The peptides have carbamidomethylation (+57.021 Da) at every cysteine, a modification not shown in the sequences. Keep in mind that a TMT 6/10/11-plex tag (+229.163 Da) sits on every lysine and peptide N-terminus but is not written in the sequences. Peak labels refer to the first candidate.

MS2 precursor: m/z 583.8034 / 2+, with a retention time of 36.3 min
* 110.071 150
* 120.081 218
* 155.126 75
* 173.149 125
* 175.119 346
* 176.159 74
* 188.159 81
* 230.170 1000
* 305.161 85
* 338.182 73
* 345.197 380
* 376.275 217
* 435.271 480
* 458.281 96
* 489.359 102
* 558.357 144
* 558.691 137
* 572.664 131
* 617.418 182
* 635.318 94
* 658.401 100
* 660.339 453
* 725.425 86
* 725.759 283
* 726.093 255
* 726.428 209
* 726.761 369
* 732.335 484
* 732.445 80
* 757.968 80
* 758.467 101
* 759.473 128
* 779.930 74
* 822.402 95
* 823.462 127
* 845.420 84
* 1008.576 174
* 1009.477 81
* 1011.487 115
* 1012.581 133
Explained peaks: y1 = 175.119, y3 = 435.271, y7 = 822.402, b1 = 345.197, b5 = 732.335, b6 = 845.420, y2-NH3 = 305.161, Imm-F = 120.081, intact tag = 230.170
Peptide candidates:
  DSQGN(+0.98)LFR: 0.95
PTMs: deamidation on N5; Formula: C47[13C]4H80N13[15N]O17; Calculated monoisotopic mass: 1165.5930 Da; Precursor error: -0.7 ppm; Matched intensity: 41%; Backbone bonds with an ion: 4 of 7; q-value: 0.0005; Protein match: Fructose-bisphosphate aldolase B (Aldob, Q91Y97); Organism: Mus musculus

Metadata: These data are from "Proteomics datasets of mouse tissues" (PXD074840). The material is from Mus musculus. The sample: strain: C57BL/6N; sex: male and female mixed in TMT set. Enzyme: trypsin. The spectra come from Orbitrap Exploris 240, and fragmentation was by HCD.